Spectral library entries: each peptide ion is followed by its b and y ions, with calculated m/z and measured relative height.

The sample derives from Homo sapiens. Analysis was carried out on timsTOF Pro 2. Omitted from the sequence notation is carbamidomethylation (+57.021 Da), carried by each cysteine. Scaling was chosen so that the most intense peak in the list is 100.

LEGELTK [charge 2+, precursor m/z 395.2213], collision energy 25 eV
243.134 = 18% b2
248.160 = 26% y2
361.245 = 30% y3
429.198 = 25% b4
490.287 = 18% y4
547.309 = 100% y5
643.330 = 15% b6
676.351 = 76% y6

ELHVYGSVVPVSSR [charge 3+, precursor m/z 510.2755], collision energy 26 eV
273.156 = 53% y5++
349.183 = 29% y3
380.193 = 49% b3
479.261 = 45% b4
545.304 = 100% y5
642.325 = 33% b5
644.373 = 65% y6
699.346 = 30% b6
786.378 = 37% b7
885.446 = 72% b8
887.495 = 21% y9
984.515 = 26% b9

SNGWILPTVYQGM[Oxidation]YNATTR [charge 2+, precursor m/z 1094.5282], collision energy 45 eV
445.183 = 65% b4
558.267 = 100% b5
671.351 = 73% b6
929.415 = 61% y8
968.520 = 73% b9
1220.536 = 89% y10

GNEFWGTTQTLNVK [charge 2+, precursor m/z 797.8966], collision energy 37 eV
301.114 = 100% b3
360.224 = 31% y3
448.183 = 43% b4
473.308 = 59% y4
574.356 = 41% y5
634.262 = 43% b5
803.462 = 20% y7
893.379 = 23% b8
961.531 = 86% y9
1021.437 = 30% b9
1147.611 = 40% y10

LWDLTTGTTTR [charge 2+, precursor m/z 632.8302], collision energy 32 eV
276.167 = 2% y2
300.171 = 14% b2
377.214 = 2% y3
415.198 = 31% b3
478.262 = 3% y4
528.282 = 4% b4
535.283 = 15% y5
629.329 = 5% b5
636.331 = 33% y6
730.377 = 1% b6
737.379 = 48% y7
787.398 = 1% b7
850.463 = 29% y8
888.446 = 1% b8
965.490 = 100% y9
989.494 = 1% b9
1090.542 = 1% b10
1151.569 = 7% y10

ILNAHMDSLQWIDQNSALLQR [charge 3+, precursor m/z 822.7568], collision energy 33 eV
303.178 = 63% y2
416.262 = 50% y3
522.775 = 62% y9++
529.346 = 34% y4
549.314 = 40% b5
562.282 = 46% b10++
579.317 = 48% y10++
600.383 = 49% y5
655.322 = 94% b11++
672.357 = 46% y11++
680.355 = 37% b6
687.415 = 100% y6
711.864 = 84% b12++
736.386 = 38% y12++
769.377 = 37% b13++
795.382 = 64% b7
801.458 = 75% y7
833.406 = 32% b14++
882.414 = 8% b8
890.428 = 65% b15++
929.516 = 34% y8
933.944 = 53% b16++
969.462 = 45% b17++
995.498 = 73% b9
1026.004 = 82% b18++
1044.543 = 72% y9
1063.526 = 40% y18++
1082.546 = 18% b19++
1120.547 = 55% y19++
1123.556 = 56% b10
1146.576 = 34% b20++
1157.627 = 31% y10
1309.636 = 49% b11
1343.707 = 8% y11
1422.720 = 10% b12